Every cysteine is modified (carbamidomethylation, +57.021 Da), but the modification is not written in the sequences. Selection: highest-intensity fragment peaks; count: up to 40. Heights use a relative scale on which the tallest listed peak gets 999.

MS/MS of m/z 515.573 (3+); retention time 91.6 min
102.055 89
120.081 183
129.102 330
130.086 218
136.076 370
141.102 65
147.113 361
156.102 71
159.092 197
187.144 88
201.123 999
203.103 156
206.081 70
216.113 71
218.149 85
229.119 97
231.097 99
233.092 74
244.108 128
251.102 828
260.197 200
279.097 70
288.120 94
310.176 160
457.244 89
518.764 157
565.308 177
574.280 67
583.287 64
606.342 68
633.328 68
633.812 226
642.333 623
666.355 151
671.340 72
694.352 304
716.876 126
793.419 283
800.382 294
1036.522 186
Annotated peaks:
102.055,imm. E
120.081,imm. F
129.102,y1-H2O
130.086,y1-NH3
136.076,imm. Y
147.113,y1
159.092,imm. W
201.123,internal-VE-CO
203.103,internal-TE-CO
216.113,internal-GW-CO
229.119,internal-VE
231.097,internal-TE
244.108,internal-GW
251.102,a2
279.097,b2
288.120,internal-TEG
518.764,y8²⁺
565.308,y4
574.280,y9-H2O²⁺
583.287,y9²⁺
633.812,y10²⁺
694.352,y5
793.419,y6
1036.522,y8
Matches: {"DYTEGWVEFRDK": "near certain, 99%"}
Modified residues: none; Formula: C70H97N17O23; From protein: Activator of basal transcription 1 (ABT1, Q9ULW3); Location: 104-115

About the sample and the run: Biological source: Homo sapiens. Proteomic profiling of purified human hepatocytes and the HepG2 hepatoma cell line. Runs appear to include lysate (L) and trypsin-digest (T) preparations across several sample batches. Sample details: method: Q Exactive, LC-MS/MS. Proteins were subjected to digestion with trypsin. The technique used to fragment the peptides was HCD.